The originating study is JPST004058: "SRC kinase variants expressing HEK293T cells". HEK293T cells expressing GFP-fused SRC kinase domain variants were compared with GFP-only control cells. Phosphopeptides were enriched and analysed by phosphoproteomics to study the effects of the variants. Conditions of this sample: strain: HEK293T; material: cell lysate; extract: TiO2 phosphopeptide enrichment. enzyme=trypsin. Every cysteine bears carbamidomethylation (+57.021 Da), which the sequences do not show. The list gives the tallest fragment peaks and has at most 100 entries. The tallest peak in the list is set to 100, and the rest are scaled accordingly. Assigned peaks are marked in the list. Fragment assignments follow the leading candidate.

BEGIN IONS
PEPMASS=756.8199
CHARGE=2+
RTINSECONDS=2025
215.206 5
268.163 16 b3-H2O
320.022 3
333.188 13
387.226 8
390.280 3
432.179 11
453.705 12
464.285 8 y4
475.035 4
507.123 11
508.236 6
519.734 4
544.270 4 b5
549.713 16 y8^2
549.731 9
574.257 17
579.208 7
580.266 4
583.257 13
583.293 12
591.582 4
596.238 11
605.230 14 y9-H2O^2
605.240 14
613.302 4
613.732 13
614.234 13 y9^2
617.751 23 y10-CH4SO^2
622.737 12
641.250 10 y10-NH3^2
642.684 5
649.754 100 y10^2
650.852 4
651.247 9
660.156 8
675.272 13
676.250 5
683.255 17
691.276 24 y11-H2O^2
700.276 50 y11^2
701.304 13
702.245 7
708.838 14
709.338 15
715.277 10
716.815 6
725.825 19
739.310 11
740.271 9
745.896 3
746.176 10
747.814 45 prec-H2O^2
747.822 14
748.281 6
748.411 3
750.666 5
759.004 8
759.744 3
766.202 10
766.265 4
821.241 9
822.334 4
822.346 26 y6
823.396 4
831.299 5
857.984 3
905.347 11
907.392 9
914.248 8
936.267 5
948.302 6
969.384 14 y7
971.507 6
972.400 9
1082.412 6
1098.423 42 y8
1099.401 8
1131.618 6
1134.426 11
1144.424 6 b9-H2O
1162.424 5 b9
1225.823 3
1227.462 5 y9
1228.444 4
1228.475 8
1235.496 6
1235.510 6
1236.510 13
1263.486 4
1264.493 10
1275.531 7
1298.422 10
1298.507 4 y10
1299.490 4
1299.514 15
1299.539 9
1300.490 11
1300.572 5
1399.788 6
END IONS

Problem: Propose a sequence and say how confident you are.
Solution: ITAEEM(+15.99)Y(+79.97)DIFGK
Reliability: 99%
Competing matches: none found